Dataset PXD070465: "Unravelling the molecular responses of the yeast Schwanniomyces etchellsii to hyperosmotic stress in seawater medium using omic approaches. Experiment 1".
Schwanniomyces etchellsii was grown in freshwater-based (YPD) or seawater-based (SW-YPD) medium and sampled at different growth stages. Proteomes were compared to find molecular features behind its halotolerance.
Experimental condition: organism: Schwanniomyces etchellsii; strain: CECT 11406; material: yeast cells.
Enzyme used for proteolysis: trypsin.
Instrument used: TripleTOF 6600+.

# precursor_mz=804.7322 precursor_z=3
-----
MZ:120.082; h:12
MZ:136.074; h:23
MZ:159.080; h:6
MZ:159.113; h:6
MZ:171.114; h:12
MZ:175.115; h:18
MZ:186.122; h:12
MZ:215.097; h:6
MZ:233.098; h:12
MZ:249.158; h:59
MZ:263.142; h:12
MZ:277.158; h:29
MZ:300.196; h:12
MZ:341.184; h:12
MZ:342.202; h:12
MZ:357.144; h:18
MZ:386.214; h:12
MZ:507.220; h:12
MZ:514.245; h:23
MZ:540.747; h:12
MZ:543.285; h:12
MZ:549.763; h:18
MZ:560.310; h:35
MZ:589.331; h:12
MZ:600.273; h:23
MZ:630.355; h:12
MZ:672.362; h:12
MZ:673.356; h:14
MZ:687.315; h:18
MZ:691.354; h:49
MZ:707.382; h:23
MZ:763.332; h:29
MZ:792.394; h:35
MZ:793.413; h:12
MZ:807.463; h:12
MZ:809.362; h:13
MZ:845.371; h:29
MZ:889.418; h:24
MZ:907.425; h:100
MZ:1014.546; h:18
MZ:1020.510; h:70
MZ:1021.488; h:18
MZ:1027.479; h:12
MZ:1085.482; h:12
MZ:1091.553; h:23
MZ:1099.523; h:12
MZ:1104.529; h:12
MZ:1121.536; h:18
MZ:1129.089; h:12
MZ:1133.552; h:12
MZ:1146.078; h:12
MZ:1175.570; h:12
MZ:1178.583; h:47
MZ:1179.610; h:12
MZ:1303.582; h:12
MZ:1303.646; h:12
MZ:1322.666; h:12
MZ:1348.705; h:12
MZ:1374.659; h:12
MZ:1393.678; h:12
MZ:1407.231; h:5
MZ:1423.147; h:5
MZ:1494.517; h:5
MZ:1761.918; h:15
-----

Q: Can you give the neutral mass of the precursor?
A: First m/z − 1.00728, then × 3: 2411.175 Da.

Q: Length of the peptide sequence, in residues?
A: The peptide is 22 residues long.

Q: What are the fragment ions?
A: [(136.074, "imm Y"), (171.114, "GI internal"), (249.158, "a2"), (277.158, "b2"), (543.285, "y5-NH3"), (560.310, "y5"), (600.273, "PEEMI internal"), (673.356, "y6-H2O"), (691.354, "y6"), (763.332, "b6"), (792.394, "y7"), (889.418, "y8-H2O"), (907.425, "y8"), (1020.510, "y9"), (1091.553, "y10"), (1121.536, "b10"), (1178.583, "y11"), (1303.646, "b12-H2O"), (1348.705, "y13"), (1374.659, "b13-H2O")]

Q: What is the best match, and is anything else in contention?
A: IYPEEMISTGISAIDTMNSIAR - 99%